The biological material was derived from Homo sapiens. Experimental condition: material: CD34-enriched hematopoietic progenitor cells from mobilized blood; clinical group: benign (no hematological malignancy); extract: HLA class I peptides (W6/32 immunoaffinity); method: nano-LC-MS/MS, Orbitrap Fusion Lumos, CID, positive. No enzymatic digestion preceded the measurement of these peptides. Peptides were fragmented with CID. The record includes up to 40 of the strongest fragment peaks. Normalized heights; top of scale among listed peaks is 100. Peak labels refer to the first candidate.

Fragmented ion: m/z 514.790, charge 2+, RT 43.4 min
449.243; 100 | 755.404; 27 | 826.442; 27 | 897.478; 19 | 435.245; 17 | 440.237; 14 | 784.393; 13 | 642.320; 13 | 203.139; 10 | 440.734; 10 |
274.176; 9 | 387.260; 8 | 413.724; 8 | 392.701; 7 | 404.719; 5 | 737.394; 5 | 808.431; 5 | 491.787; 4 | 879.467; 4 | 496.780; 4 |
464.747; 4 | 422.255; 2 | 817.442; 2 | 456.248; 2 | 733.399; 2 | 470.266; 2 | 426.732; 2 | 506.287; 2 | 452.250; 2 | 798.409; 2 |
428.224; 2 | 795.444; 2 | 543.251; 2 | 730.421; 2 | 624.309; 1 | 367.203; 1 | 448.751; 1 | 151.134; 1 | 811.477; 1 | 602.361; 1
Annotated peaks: 203.139 -> y2; 274.176 -> y3; 387.260 -> y4; 404.719 -> b7-H2O 2+; 413.724 -> b7 2+; 440.237 -> b8-H2O 2+; 440.734 -> b8-NH3 2+; 449.243 -> b8 2+; 543.251 -> b4; 624.309 -> b5-H2O; 642.320 -> b5; 737.394 -> b6-H2O; 755.404 -> b6; 808.431 -> b7-H2O; 826.442 -> b7; 879.467 -> b8-H2O; 897.478 -> b8
Possible identities:
* EREQVIAAL (prob. 99%)
Calculated monoisotopic mass: 1027.5662 Da; Matched intensity: 77%; Cleavages seen: 5 of 8; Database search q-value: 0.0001; Protein's organism: Homo sapiens; Residues the ladder does not order: E1-Q4